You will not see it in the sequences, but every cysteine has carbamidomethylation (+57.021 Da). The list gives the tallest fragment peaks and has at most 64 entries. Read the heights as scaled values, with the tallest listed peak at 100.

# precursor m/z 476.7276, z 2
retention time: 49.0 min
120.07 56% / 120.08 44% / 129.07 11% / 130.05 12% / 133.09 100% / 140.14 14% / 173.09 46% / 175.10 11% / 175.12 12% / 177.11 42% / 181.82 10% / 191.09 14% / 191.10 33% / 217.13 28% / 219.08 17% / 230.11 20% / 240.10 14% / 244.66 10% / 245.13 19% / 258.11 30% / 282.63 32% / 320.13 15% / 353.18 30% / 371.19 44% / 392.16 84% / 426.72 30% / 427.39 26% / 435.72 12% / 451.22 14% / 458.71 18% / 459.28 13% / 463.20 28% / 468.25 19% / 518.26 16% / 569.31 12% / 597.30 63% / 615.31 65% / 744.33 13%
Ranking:
1) QELPFM[Oxidation]AT, 99%
Modifications: oxidation on M6; Calculated monoisotopic mass: 951.4372 Da; Share of listed intensity explained: 65%; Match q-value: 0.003; Protein match: Adenylosuccinate lyase (ADSL, P30566); Species: Homo sapiens
Matched peaks: 120.07 -> y1; 191.10 -> y2; 258.11 -> b2; 371.19 -> b3; 468.25 -> b4; 615.31 -> b5; 173.09 -> y2-H2O; 320.13 -> y3-H2O; 518.26 -> y5-CH4SO; 240.10 -> b2-H2O; 353.18 -> b3-H2O; 451.22 -> b4-NH3; 597.30 -> b5-H2O; 230.11 -> a2; 191.09 -> int. M[Oxidation]A-CO; 217.13 -> int. PF-CO; 219.08 -> int. M[Oxidation]A; 245.13 -> int. PF; 392.16 -> int. PFM[Oxidation]; 463.20 -> int. PFM[Oxidation]A; 120.08 -> F immonium

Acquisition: The sample was taken from Homo sapiens. Proteins were subjected to digestion with trypsin. Acquired on Q Exactive with HCD.